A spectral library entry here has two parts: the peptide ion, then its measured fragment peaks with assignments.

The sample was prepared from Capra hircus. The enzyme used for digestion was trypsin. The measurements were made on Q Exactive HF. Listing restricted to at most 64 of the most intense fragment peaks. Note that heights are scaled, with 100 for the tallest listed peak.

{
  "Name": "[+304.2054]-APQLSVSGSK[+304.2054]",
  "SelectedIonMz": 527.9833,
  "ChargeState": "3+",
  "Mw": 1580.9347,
  "mass_to_charge": [101.071, 139.087, 141.091, 143.107, 145.061, 145.100, 147.110, 149.116, 153.108, 157.097, 159.114, 163.111, 183.113, 187.108, 198.124, 201.124, 201.181, 203.184, 205.190, 219.192, 221.195, 223.201, 226.119, 237.154, 245.667, 269.677, 274.141, 287.185, 289.183, 294.183, 301.182, 304.225, 305.209, 311.170, 339.203, 348.252, 357.725, 375.243, 376.246, 377.188, 391.198, 392.236, 401.240, 408.225, 409.222, 446.209, 451.314, 464.218, 473.299, 490.325, 538.348, 573.366, 595.368, 600.353, 601.357, 664.390, 682.400, 686.447, 714.446, 781.476, 782.467, 783.463, 801.471, 868.502],
  "int": [3, 3, 4, 3, 3, 6, 6, 3, 1, 2, 9, 2, 2, 4, 3, 1, 9, 6, 5, 8, 7, 5, 19, 6, 9, 2, 1, 3, 2, 1, 8, 3, 8, 2, 3, 4, 3, 7, 100, 1, 8, 2, 1, 9, 1, 1, 10, 1, 5, 4, 8, 4, 14, 2, 38, 2, 23, 1, 4, 4, 1, 14, 5, 3],
  "ion": ["imm. Q", "", "", "", "internal-SG", "", "", "", "", "", "internal-SV-CO", "", "internal-LS-H2O", "internal-SV", "internal-PQ-CO", "internal-LS", "", "", "", "", "", "", "internal-PQ", "", "", "y2²⁺", "", "", "y3-H2O²⁺", "", "", "", "intact tag", "", "internal-PQL", "a1", "", "", "b1", "", "", "", "", "", "", "", "y1", "", "b2", "", "y2", "a3", "y3", "", "b3", "y4-H2O", "y4", "a4", "b4", "y5", "", "b5-H2O", "b5", "y6"]
}
Conf.: 99%

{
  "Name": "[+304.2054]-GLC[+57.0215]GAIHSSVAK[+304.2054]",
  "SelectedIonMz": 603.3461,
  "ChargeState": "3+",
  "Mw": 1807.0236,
  "mass_to_charge": [110.071, 129.102, 130.086, 133.043, 139.087, 141.091, 141.104, 143.107, 145.101, 147.109, 149.117, 153.107, 157.097, 159.103, 163.112, 165.117, 166.061, 175.119, 179.093, 197.103, 201.183, 203.184, 205.190, 207.089, 219.193, 221.195, 223.201, 225.098, 233.132, 251.148, 272.672, 289.096, 294.121, 301.183, 304.169, 305.209, 318.176, 362.231, 404.276, 447.320, 451.314, 475.316, 507.275, 522.351, 541.789, 544.334, 550.794, 576.804, 585.304, 607.350, 621.416, 635.347, 665.340, 692.368, 708.451, 709.465, 735.409, 763.405, 795.488, 848.503, 849.494, 876.488, 932.539, 933.527],
  "int": [100, 2, 2, 3, 4, 5, 2, 3, 7, 9, 5, 3, 3, 4, 6, 3, 2, 3, 2, 2, 20, 12, 10, 2, 12, 7, 6, 7, 2, 2, 4, 2, 2, 6, 2, 7, 2, 12, 2, 5, 14, 10, 4, 11, 4, 2, 3, 2, 3, 2, 3, 6, 2, 20, 6, 2, 18, 42, 7, 4, 3, 18, 2, 2],
  "ion": ["imm. H", "", "", "imm. C(cam)", "", "", "", "", "", "", "", "", "", "", "", "", "", "", "", "internal-HS-CO", "", "", "", "internal-HS-H2O", "", "", "", "internal-HS", "", "internal-IH", "", "internal-C[+57.0215]GA", "", "", "", "intact tag", "", "b1", "", "a2", "y1", "b2", "b7²⁺", "y2", "b8-H2O²⁺", "", "b8²⁺", "", "b9-H2O²⁺", "a3", "y3", "b3", "", "b4", "y4", "", "a5", "b5", "y5", "", "", "b6", "y6", ""]
}
Conf.: 99%

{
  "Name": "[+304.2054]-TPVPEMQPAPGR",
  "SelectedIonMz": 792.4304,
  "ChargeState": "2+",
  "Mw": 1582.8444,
  "mass_to_charge": [112.087, 139.087, 141.092, 143.110, 145.101, 147.110, 149.117, 159.104, 163.111, 169.097, 169.133, 172.108, 175.119, 197.130, 199.108, 201.183, 203.184, 205.191, 219.193, 221.194, 223.202, 227.103, 227.435, 260.108, 269.161, 304.226, 305.208, 312.167, 329.194, 358.143, 362.227, 375.166, 378.262, 388.246, 406.257, 480.255, 485.299, 486.202, 497.283, 574.382, 602.379, 625.341, 654.294, 682.324, 756.380, 757.385, 783.924, 965.454, 966.458, 982.478, 983.480, 1081.553, 1082.551, 1162.583, 1178.599, 1179.601, 1235.635, 1236.622, 1262.631, 1279.653, 1280.651, 1366.653, 1438.743, 1442.744],
  "int": [3, 4, 7, 7, 9, 15, 3, 5, 4, 3, 6, 4, 8, 3, 5, 15, 14, 5, 7, 7, 3, 14, 3, 3, 7, 4, 7, 25, 11, 8, 27, 6, 3, 37, 21, 10, 5, 16, 19, 3, 6, 4, 6, 3, 13, 14, 4, 4, 5, 22, 40, 3, 7, 4, 27, 100, 5, 20, 3, 6, 38, 3, 6, 3],
  "ion": ["imm. R-NH3", "", "", "", "", "", "", "", "", "", "", "", "y1", "", "", "", "", "", "", "", "", "", "", "", "", "", "", "y3-NH3", "y3", "internal-PEM", "", "", "a1", "", "b1", "y5-NH3", "b2-H2O", "internal-PEMQ", "y5", "a3", "b3", "y6", "internal-PEMQPA", "internal-PVPEMQ", "y7", "", "parent-NH3²⁺", "y9-NH3", "", "y9", "", "y10", "", "", "y11", "", "", "", "", "", "", "", "", ""]
}
Conf.: 99%